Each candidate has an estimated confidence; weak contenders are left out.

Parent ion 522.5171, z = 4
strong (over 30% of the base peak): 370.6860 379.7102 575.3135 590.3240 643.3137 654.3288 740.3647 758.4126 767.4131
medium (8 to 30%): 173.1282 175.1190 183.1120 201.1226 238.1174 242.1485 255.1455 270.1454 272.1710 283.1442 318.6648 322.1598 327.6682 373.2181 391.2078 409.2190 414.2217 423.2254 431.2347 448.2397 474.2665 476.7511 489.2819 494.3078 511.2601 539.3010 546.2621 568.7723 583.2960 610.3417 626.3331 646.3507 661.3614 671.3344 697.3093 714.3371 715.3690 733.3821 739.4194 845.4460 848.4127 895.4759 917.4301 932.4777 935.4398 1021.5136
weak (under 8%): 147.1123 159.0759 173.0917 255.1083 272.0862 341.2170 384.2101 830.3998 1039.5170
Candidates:
- RHSTTAIQGSISDSATTTPR, probability 99%
Species: Saccharomyces cerevisiae | Observed mass: 2086.039 Da | Order not shown by the fragments: R1-T5
Explained peaks:
654.33: b(6)
575.31: y(5)
767.41: b(7)
474.27: y(4)
511.26: b(10)-H2O 2+
272.17: y(2)
935.44: y(9)
917.43: y(9)-H2O
175.12: y(1)
373.22: y(3)
733.38: y(7)
476.75: b(9) 2+
327.67: b(6) 2+
318.66: b(6)-H2O 2+
739.42: a(7)
646.35: y(6)
626.33: a(6)
715.37: y(7)-H2O
448.24: b(8) 2+
583.30: b(5)
255.15: y(2)-NH3
848.41: y(8)
283.14: b(5)-H2O 2+
1021.51: b(10)-H2O
895.48: b(8)
384.21: b(7) 2+
830.40: y(8)-H2O
1039.52: b(10)

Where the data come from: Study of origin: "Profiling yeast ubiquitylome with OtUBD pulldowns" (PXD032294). The sample was taken from Saccharomyces cerevisiae. The sample: material: whole cell lysate, affinity pulldown eluate; medium: YPD; time: mid-exponential phase. The peptides result from digestion with trypsin. The data come from Q Exactive.